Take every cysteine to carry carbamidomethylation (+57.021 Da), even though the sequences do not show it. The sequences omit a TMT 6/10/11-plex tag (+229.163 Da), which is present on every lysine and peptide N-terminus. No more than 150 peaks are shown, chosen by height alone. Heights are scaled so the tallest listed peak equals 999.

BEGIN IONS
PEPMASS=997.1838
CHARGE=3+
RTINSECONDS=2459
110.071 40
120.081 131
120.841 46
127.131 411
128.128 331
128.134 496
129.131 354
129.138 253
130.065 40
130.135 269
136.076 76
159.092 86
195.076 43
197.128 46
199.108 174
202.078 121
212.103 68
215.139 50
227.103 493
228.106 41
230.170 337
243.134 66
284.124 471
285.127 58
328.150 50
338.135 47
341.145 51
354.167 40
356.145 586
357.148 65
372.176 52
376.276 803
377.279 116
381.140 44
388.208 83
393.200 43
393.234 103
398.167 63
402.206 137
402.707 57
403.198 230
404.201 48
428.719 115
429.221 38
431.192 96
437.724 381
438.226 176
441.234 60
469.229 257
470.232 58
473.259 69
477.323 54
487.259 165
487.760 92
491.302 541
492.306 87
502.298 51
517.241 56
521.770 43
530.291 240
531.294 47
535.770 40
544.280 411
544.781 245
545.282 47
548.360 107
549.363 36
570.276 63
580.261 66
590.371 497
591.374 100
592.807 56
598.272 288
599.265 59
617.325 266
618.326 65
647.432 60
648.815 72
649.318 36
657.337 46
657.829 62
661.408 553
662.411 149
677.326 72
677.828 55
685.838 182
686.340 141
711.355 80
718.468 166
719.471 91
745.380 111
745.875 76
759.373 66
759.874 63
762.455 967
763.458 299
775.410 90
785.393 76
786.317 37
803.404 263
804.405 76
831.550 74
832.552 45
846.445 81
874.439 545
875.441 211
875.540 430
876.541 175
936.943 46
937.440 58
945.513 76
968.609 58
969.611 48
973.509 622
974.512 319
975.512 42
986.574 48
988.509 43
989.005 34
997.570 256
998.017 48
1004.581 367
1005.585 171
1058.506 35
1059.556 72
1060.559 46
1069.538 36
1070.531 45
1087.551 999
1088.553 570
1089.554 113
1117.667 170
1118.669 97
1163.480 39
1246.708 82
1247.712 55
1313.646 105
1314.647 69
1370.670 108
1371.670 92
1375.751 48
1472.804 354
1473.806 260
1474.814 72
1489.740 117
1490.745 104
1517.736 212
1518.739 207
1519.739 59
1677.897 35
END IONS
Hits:
1. YHSWAVNPEGFPEELEITAVDK, probability 0.99
Molecular formula: C132[13C]8H207N29[15N]2O41 | Monoisotopic mass: 2988.5275 Da | Mass error: +0.7 ppm | Cleavages seen: 21 of 21 | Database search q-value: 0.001 | Neutral mass: 2988.530 Da
Ion assignments: 376.276 y1; 491.302 y2; 590.371 y3; 661.408 y4; 762.455 y5; 875.540 y6; 1004.581 y7; 1117.667 y8; 1246.708 y9; 1375.751 y10; 1472.804 y11; 393.234 b1; 530.291 b2; 617.325 b3; 803.404 b4; 402.206 b4^2; 874.439 b5; 437.724 b5^2; 973.509 b6; 487.259 b6^2; 1087.551 b7; 544.280 b7^2; 592.807 b8^2; 1313.646 b9; 1370.670 b10; 685.838 b10^2; 1517.736 b11; 759.373 b11^2; 936.943 b14^2; 986.574 y7-H2O; 785.393 b4-H2O; 393.200 b4-H2O^2; 428.719 b5-H2O^2; 1069.538 b7-H2O; 1070.531 b7-NH3; 535.770 b7-NH3^2; 648.815 b9-NH3^2; 677.326 b10-NH3^2; 502.298 a2; 775.410 a4; 846.445 a5; 945.513 a6; 1059.556 a7; 1489.740 a11; 197.128 internal IT-H2O; 199.108 internal PE-CO; 212.103 internal NP; 215.139 internal IT; 227.103 internal PE; 243.134 internal EL; 284.124 internal PEG; 338.135 internal PEE-H2O; 341.145 internal NPE; 354.167 internal EEL-H2O; 356.145 internal PEE; 372.176 internal EEL; 398.167 internal NPEG; 431.192 internal PEGF; 469.229 internal PEEL; 598.272 internal PEELE; 711.355 internal PEELEI; 110.071 immonium H; 120.081 immonium F; 136.076 immonium Y; 159.092 immonium W; 230.170 tag ion; 127.131 tag reporter; 128.128 tag reporter; 128.134 tag reporter; 129.131 tag reporter; 129.138 tag reporter; 130.135 tag reporter; 228.106 internal PE M+1; 285.127 internal PEG M+1; 357.148 internal PEE M+1; 377.279 y1 M+1; 402.707 b4^2 M+1; 429.221 b5-H2O^2 M+1; 438.226 b5^2 M+1; 470.232 internal PEEL M+1; 487.760 b6^2 M+1; 492.306 y2 M+1; 531.294 b2 M+1; 544.781 b7^2 M+1; 545.282 b7^2 M+2; 591.374 y3 M+1; 618.326 b3 M+1; 649.318 b9-NH3^2 M+1; 662.411 y4 M+1; 677.828 b10-NH3^2 M+1; 686.340 b10^2 M+1; 759.874 b11^2 M+1; 763.458 y5 M+1; 804.405 b4 M+1; 875.441 b5 M+1; 876.541 y6 M+1; 937.440 b14^2 M+1; 974.512 b6 M+1; 975.512 b6 M+2; 1005.585 y7 M+1; 1060.559 a7 M+1; 1088.553 b7 M+1; 1089.554 b7 M+2; 1118.669 y8 M+1; 1247.712 y9 M+1; 1314.647 b9 M+1; 1371.670 b10 M+1; 1473.806 y11 M+1; 1474.814 y11 M+2; 1490.745 a11 M+1; 1518.739 b11 M+1; 1519.739 b11 M+2

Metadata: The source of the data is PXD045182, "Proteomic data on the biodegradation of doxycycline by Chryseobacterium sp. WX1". The analysed material came from Chryseobacterium sp. P567. The sample was digested using trypsin. The peptide ions were fragmented by HCD; the mass spectrometer was Orbitrap Exploris 480.